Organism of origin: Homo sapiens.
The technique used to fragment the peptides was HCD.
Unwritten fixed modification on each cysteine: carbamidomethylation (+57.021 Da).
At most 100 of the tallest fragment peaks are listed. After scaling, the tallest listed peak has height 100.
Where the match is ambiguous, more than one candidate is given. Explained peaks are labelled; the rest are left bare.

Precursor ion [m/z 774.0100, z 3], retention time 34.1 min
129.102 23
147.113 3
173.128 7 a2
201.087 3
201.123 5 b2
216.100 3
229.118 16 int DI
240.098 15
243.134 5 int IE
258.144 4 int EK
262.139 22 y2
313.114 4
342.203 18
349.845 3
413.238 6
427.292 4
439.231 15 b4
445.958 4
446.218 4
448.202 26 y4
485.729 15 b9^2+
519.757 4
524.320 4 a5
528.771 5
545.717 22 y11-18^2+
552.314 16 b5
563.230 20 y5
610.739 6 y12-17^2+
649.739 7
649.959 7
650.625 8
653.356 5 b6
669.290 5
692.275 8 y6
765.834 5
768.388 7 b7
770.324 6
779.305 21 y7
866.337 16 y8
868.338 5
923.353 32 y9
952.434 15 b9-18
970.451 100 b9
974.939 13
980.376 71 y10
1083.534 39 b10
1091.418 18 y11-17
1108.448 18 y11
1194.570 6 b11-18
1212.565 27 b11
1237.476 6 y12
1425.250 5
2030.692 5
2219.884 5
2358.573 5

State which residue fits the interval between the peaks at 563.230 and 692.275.
For a gap of 129.045, the match is glutamate (E), with residue mass 129.043.

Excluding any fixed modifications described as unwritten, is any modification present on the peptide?
No modification to report.

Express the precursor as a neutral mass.
First m/z − 1.00728, then × 3: 2319.008 Da.

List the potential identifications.
SLTHLTDSDIEQGGSSEDGEKD
How sure: high, 99%

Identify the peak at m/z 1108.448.
The peak at m/z 1108.448 is assigned to y11, which represents the last 11 residues (QGGSSEDGEKD), charge 1+.

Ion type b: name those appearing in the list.
b2, b4, b5, b6, b7, b9, b10 and b11.

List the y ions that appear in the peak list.
y2, y4, y5, y6, y7, y8, y9, y10, y11 and y12.